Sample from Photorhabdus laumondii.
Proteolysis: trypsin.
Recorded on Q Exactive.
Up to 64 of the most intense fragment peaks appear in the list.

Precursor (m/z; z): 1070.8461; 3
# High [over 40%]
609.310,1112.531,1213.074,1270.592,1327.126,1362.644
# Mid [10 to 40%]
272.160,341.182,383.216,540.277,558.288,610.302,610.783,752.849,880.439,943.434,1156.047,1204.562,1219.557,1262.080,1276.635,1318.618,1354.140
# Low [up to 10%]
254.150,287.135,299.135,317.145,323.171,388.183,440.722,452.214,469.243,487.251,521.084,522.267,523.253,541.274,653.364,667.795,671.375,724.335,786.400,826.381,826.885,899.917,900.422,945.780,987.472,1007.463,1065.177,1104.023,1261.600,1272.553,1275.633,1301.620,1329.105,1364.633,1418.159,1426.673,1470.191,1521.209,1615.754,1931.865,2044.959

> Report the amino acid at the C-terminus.
R (arginine).

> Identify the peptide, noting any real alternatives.
GLTSQALDNSPLQSFFGIDHSDRDPEHAR
Confidence in the match: firm, 99%
Could also be: none close

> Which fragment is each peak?
254.150 is b3-18, 272.160 is b3, 287.135 is int SQA, 299.135 is int NSP, 317.145 is int TSQ, 341.182 is b4-18, 383.216 is y3, 388.183 is int TSQA, 440.722 is y7^2+, 469.243 is b5-18, 487.251 is b5, 540.277 is b6-18, 541.274 is b6-18 isotope, 558.288 is b6, 609.310 is y5, 653.364 is b7-18, 667.795 is y11^2+, 671.375 is b7, 724.335 is y6, 752.849 is y13^2+, 786.400 is b8, 826.381 is y14^2+, 826.885 is y14^2+ isotope, 880.439 is y7, 899.917 is y15^2+, 900.422 is y15^2+ isotope, 943.434 is y16^2+, 987.472 is b10, 1007.463 is y17^2+, 1065.177 is precursor-17^3+, 1104.023 is y19-17^2+, 1112.531 is y19^2+, 1156.047 is y20^2+, 1204.562 is y21-17^2+, 1213.074 is y21^2+, 1219.557 is y10, 1262.080 is y22-17^2+, 1270.592 is y22^2+, 1301.620 is b24^2+, 1318.618 is y23-17^2+, 1327.126 is y23^2+, 1354.140 is y24-17^2+, 1362.644 is y24^2+, 1418.159 is y25-17^2+, 1426.673 is y25^2+, 1470.191 is y26^2+

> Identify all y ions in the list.
y3, y5, y6, y7, y10, y11, y13, y14, y15, y16, y17, y19, y20, y21, y22, y23, y24, y25 and y26.

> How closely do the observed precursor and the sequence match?
The theoretical m/z is 1070.8448, which gives an error of +1.2 ppm.

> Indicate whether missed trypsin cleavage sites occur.
1 skipped, after R23.